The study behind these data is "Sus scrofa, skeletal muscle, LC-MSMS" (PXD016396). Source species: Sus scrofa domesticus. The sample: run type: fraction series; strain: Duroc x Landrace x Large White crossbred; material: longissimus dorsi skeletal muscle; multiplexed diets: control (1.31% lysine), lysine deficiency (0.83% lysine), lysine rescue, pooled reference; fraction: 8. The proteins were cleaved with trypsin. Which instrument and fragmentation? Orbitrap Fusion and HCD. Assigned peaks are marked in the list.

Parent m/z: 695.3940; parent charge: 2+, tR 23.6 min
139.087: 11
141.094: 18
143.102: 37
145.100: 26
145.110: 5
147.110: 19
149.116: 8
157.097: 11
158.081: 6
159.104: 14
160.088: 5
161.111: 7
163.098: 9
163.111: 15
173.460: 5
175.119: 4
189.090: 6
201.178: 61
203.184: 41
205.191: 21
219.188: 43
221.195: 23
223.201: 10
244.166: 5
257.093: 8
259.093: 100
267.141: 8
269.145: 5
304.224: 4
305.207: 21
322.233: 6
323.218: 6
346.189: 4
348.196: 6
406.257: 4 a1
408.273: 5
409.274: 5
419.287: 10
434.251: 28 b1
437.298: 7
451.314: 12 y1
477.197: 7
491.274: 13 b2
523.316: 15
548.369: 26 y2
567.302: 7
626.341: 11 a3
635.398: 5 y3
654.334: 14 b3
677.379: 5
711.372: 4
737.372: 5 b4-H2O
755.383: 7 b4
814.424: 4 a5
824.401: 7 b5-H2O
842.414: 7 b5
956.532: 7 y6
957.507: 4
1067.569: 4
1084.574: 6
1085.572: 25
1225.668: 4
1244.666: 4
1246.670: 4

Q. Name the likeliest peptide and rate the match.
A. [+304.2054]-EGYTSPK[+304.2054]
Certainty: 99%

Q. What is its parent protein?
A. Prolyl endopeptidase (PREP, P23687), residues 540 to 546; it is shared, with other genes numbering 6.